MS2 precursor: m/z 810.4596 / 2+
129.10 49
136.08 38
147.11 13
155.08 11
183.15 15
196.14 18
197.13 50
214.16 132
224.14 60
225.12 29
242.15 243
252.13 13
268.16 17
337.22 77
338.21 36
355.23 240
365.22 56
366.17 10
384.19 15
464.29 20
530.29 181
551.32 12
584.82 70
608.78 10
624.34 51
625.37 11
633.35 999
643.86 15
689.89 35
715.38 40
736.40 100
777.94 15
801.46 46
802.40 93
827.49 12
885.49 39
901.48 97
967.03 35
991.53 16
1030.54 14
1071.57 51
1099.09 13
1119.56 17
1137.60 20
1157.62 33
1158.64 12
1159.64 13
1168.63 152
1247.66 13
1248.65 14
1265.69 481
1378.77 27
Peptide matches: {"QLLPPGIVSGQPGTQK": 0.99}
Mods: none
Monoisotopic mass: 1618.9043 Da
Error: +0.2 ppm
From protein: Interferon regulatory factor 9 (IRF9, Q00978)
Residues: 113-128
Neutral mass: 1618.905 Da
Assignments: 129.10 [y1-H2O], 147.11 [y1], 155.08 [int(PG)], 214.16 [a2], 224.14 [b2-H2O], 225.12 [b2-NH3], 242.15 [b2], 252.13 [int(PPG)], 268.16 [int(PGI)], 337.22 [b3-H2O], 338.21 [b3-NH3], 355.23 [b3], 365.22 [int(LPPG)], 384.19 [int(QPGT)], 464.29 [int(PPGIV)], 530.29 [y5], 551.32 [int(PPGIVS)], 584.82 [y12++], 624.34 [y13-H2O++], 633.35 [y13++], 689.89 [y14++], 715.38 [y7], 801.46 [p-H2O++], 802.40 [y8], 901.48 [y9], 1071.57 [y11], 1168.63 [y12], 1247.66 [y13-H2O], 1248.65 [y13-NH3], 1265.69 [y13], 1378.77 [y14]

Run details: The biological material was derived from Homo sapiens. For these spectra the fragmentation method was HCD.